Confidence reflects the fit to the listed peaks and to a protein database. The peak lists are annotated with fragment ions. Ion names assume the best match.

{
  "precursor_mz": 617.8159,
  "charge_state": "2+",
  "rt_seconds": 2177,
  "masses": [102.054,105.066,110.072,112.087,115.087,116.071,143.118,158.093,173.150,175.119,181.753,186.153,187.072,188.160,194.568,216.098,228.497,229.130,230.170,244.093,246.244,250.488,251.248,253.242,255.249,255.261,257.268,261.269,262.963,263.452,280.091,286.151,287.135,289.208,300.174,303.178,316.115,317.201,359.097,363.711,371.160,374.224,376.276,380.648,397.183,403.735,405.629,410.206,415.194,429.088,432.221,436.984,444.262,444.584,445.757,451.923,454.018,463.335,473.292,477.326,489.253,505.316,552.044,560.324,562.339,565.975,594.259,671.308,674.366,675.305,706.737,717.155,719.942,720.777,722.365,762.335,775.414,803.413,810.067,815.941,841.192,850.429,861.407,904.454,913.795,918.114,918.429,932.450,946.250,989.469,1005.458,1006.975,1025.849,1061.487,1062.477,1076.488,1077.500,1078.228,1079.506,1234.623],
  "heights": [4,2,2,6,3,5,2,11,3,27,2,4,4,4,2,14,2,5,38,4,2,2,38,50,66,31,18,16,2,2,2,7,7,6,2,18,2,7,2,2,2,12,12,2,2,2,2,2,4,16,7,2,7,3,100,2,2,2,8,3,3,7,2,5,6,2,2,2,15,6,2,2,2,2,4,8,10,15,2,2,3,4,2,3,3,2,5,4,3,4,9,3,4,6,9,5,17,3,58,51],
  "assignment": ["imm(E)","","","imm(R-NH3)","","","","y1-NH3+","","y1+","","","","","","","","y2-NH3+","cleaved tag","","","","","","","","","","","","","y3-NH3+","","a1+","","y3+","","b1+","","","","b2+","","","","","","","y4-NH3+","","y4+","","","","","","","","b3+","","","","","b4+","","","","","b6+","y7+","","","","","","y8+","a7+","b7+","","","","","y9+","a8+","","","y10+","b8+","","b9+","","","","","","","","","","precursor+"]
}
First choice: [+229.1629]-SGVSGGEEGAR
Estimated confidence: 99%
Close rivals: none in contention
Mods: a TMT 6/10/11-plex tag on the N-terminus | Theoretical neutral mass: 1233.6152 Da | Explained intensity: 32% | Backbone bonds with an ion: 9 of 10 | Observed mass: 1233.617 Da | Cleavage: one end was not made by the enzyme | Residues the ladder does not order: none

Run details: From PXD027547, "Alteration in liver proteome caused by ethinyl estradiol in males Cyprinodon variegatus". The sample analysed here came from Cyprinodon variegatus. The sample: run type: fraction series; material: liver; sex: male; TMT mix: 5 ethinyl estradiol 100 ng/L pools and 5 solvent control (DMSO) pools; time: 7 days exposure. The digest was prepared with trypsin. For these measurements the instrument was LTQ Orbitrap Elite.